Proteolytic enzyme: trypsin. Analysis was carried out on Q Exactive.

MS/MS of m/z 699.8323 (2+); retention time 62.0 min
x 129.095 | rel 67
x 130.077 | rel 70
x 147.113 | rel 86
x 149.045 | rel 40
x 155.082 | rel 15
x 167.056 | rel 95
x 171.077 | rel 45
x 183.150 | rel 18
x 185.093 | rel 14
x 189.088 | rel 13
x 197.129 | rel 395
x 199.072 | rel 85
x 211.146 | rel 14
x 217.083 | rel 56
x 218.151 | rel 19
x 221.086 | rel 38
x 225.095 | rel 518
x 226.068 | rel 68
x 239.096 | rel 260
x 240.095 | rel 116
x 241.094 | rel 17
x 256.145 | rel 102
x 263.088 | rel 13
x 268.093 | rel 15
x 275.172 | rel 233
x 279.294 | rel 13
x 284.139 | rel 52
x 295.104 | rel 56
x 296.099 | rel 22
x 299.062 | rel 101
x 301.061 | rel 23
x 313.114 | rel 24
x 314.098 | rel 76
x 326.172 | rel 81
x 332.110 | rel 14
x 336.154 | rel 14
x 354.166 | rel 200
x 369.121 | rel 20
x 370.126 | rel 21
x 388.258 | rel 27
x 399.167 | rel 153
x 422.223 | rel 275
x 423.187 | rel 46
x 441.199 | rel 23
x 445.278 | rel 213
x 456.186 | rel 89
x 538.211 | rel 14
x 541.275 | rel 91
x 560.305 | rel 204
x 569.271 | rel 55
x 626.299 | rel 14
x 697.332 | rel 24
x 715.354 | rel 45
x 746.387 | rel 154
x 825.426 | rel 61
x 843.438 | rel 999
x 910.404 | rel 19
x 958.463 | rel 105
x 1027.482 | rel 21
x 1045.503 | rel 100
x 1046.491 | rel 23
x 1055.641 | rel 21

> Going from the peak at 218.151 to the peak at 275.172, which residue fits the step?
Observed 57.021, residue mass 57.021, matched to glycine (G).

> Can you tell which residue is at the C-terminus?
Lysine, K.

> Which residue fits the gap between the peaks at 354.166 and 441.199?
Between the peaks lies a gap of 87.033, matching serine (S), for which the residue mass is 87.032.

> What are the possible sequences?
(pyro)-QLESDPWDGIGAK
Confidence: confident

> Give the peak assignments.
147.11 y1
189.09 internal-ES-CO
197.13 a2
199.07 internal-ES-H2O
217.08 internal-ES
218.15 y2
256.15 internal-PW-CO
275.17 y3
284.14 internal-PW
314.10 internal-ESD-H2O
326.17 a3
332.11 internal-ESD
336.15 b3-H2O
354.17 b3
388.26 y4
399.17 internal-DPW
422.22 y8++
423.19 b4-H2O
441.20 b4
445.28 y5
456.19 internal-PWDG
538.21 b5-H2O
560.31 y6
569.27 internal-PWDGI
626.30 internal-PWDGIG
746.39 y7
825.43 y8-H2O
843.44 y8
958.46 y9
1027.48 y10-H2O
1045.50 y10

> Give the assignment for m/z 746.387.
m/z 746.387 is labelled y7, which refers to the last 7 residues (WDGIGAK), charge 1+.

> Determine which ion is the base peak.
The ion y8 gives the peak at m/z 843.438; it corresponds to the last 8 residues (PWDGIGAK), charge 1+.